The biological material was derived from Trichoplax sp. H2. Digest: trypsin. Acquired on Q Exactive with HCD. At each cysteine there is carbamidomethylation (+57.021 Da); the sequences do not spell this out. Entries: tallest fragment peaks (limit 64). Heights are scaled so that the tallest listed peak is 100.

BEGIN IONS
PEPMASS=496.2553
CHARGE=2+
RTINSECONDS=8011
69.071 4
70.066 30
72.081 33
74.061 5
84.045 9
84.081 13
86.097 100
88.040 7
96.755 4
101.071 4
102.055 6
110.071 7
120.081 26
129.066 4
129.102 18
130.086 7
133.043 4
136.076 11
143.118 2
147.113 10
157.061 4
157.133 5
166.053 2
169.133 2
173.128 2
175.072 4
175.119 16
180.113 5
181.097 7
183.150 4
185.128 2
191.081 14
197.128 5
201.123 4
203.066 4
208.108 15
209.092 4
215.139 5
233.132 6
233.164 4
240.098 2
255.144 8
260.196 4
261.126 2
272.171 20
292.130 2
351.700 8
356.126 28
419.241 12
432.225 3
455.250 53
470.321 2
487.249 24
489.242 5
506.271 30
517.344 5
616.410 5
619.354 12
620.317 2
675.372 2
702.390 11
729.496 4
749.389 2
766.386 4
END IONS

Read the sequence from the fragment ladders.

A neutral mass of 990.496 Da follows from the precursor at m/z 496.2553 with charge 2+.

Reading the y ions from the C-terminus, with water plus a proton (19.018) as the start:
y1 175.119: +156.101 = R
y2 272.171: +97.052 = P
y3 419.241: +147.070 = F
y4 506.271: +87.030 = S
y5 619.354: +113.083 = L/I
y6 766.386: +147.032 = M(+15.99)
Whole peptide (MH+) minus the last y ion: 225.12 = perhaps P + Q (order unknown)

That gives {225.12}M[Oxidation]LSFPR; these steps do not settle the rest. Mass does not tell L from I, so L stands for either.

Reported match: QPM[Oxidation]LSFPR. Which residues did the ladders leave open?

QP accounts for the 225.12 gap (calc. 225.111).
The whole peptide comes to 990.496 Da, against 990.496 measured.

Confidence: almost certain
Matched peaks:
70.066 Imm-P
84.045 Imm-Q-NH3
86.097 Imm-L/I
101.071 a1
120.081 Imm-F
173.128 int(LS-CO)
175.119 y1
201.123 int(LS)
208.108 b2-H2O
209.092 b2-NH3
233.132 int(M[Oxidation]L-CO)
255.144 y2-NH3
261.126 int(M[Oxidation]L)
272.171 y2
356.126 b3-NH3
419.241 y3
432.225 y7++
487.249 parent-H2O++
489.242 y4-NH3
506.271 y4
619.354 y5
702.390 y6-CH4SO
766.386 y6